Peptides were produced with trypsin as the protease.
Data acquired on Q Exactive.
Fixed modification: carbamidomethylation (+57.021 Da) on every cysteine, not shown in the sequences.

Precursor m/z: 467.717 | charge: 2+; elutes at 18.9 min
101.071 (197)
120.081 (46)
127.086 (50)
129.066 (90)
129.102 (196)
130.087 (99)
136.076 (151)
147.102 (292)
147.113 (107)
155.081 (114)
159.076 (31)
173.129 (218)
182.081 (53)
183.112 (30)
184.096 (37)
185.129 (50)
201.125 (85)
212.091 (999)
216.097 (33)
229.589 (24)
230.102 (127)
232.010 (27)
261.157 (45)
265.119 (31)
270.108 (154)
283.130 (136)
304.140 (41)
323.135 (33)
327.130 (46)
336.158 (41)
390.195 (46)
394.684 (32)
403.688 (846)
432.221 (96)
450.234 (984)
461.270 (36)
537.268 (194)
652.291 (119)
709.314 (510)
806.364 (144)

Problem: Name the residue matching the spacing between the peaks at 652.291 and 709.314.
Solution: A residue mass of 57.021, that of glycine (G), matches the observed gap of 57.023.

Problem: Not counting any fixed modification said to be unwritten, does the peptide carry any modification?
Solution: No, nothing to report.

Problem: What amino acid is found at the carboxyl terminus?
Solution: It is lysine (K).

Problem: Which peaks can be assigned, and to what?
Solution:
y1	147.113
y4	390.195
y5	537.268
y6	652.291
y7	709.314
y8	806.364
y8(2+)	403.688
b2	129.066
y1-H2O	129.102
y1-NH3	130.087
y8-H2O(2+)	394.684
a2	101.071
int. PGD	270.108
imm F	120.081

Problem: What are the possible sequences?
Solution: GAPGDFGGEK [99%]